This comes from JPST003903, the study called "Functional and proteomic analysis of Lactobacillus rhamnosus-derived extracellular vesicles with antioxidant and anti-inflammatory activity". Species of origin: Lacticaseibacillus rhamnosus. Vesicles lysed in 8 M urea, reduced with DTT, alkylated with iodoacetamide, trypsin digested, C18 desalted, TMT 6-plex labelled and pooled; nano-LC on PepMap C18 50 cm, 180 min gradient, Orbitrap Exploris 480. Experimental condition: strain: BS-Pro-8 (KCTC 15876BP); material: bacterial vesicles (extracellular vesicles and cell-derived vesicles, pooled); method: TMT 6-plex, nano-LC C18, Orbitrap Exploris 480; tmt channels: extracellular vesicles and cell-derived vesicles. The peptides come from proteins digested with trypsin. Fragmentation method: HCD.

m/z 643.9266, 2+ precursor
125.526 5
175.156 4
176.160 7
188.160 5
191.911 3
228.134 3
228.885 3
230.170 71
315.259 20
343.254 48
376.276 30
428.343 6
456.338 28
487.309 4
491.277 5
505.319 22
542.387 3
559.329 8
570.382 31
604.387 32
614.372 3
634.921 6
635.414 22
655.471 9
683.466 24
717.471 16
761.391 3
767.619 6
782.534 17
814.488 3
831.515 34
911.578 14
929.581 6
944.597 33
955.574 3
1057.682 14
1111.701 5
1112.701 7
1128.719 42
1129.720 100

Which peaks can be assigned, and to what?
int(LN)	228.13
intact tag	230.17
a_1	315.26
b_1	343.25
y_1	376.28
a_2	428.34
b_2	456.34
y_2-H2O	487.31
y_2	505.32
a_3	542.39
b_3	570.38
y_3	604.39
p-H2O(2+)	634.92
p-NH3(2+)	635.41
a_4	655.47
b_4	683.47
y_4	717.47
b_5	782.53
y_5-NH3	814.49
y_5	831.52
b_6	911.58
y_6	944.60

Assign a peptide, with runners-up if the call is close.
(tmt)-LLNIVEK(tmt), probability 0.99

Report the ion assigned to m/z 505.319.
At m/z 505.319 the ion is y_2, which denotes the last 2 residues (EK), charge 1+.

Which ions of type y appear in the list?
y1, y2, y3, y4, y5 and y6.

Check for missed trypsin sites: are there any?
None present.

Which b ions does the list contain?
b1, b2, b3, b4, b5 and b6.